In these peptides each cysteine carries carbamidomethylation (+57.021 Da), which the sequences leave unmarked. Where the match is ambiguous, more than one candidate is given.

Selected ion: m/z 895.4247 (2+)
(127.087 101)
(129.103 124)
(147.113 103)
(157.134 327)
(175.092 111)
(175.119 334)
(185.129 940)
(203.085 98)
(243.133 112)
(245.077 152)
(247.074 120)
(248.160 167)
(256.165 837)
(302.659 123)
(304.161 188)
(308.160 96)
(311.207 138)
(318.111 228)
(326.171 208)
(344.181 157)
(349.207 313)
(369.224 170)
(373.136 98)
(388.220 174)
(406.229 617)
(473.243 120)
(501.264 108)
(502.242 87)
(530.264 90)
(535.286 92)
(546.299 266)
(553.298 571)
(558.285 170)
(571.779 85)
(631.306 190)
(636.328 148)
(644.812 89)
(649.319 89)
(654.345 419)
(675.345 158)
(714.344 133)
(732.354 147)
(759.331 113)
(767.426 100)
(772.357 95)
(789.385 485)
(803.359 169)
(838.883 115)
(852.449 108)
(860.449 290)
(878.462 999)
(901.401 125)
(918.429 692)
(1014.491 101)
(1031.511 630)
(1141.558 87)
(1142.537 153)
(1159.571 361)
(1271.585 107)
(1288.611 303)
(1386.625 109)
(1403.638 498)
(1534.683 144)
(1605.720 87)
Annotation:
mz,ion
185.129,b2
256.165,b3
918.429,y7
1031.511,y8
1403.638,y11
789.385,y6
1159.571,y9
175.119,y1
157.134,a2
1288.611,y10
546.299,y4
318.111,int AMD
304.161,y2
803.359,y13(2+)
675.345,y5
1142.537,y9-NH3
245.077,int DE
1534.683,y12
901.401,y7-NH3
247.074,int MD
838.883,y14(2+)
759.331,b7
243.133,int LE
1386.625,y11-NH3
1271.585,y10-NH3
1014.491,y8-NH3
373.136,int DEQ
203.085,int AM
772.357,y6-NH3
644.812,y10(2+)
1605.720,y13
1141.558,y9-H2O
571.779,y9-NH3(2+)
Interpretation: LAAMDEQLENENKER
Estimated probability: 99%
Not ruled out: none found
Formula: C72H120N22O29S; Precursor mass error: +2.0 ppm; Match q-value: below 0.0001; Protein match: Myosin heavy chain non muscle (EmuJ_000479300, A0A068Y5H6); Protein's organism: Echinococcus multilocularis; Neutral mass: 1788.835 Da

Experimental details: The sample comes from Echinococcus multilocularis. Sample conditions: material: metacestode vesicle tissue; method: nanoLC C18, Q Exactive, data-dependent label-free. The digest was prepared with trypsin. Ions fragmented via HCD.